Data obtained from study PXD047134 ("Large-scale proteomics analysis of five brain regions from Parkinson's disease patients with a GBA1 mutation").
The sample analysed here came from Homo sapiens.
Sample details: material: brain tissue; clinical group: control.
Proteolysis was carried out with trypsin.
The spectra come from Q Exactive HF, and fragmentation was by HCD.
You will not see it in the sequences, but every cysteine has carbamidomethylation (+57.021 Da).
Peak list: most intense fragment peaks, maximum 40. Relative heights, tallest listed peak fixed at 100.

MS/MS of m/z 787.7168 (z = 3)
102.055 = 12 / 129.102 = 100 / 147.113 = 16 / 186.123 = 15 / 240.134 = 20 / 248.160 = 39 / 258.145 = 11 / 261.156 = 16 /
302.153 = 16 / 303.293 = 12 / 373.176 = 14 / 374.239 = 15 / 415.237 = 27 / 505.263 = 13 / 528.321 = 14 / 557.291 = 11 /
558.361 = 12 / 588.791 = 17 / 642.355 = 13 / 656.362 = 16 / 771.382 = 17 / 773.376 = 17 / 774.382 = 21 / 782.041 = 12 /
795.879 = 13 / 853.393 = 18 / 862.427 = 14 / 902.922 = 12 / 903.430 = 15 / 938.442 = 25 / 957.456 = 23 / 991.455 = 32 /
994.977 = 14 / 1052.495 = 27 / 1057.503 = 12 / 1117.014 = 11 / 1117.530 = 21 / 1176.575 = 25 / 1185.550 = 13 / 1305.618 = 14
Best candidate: KEDIAVN[+0.9840]GEVEGKEEVEQETK 99%
Modified residues: deamidation on N7
Formula: C98H161N25O42
Error: +2.3 ppm
Backbone bonds with an ion: 15 of 20
Organism: Homo sapiens
Observed mass: 2360.129 Da
Matched peaks: 147.113 y1+; 248.160 y2+; 505.263 y4+; 862.427 y7+; 991.455 y8+; 1176.575 y10+; 588.791 y10++; 1305.618 y11+; 795.879 y14++; 853.393 y15++; 902.922 y16++; 938.442 y17++; 994.977 y18++; 1052.495 y19++; 1117.014 y20++; 258.145 b2+; 373.176 b3+; 557.291 b5+; 656.362 b6+; 771.382 b7+; 957.456 b9+; 1185.550 b11+; 1057.503 b19++; 129.102 y1-H2O+; 240.134 b2-H2O+; 782.041 parent-NH3+++; 186.123 GK internal; 102.055 E immonium; 903.430 y16++ M+1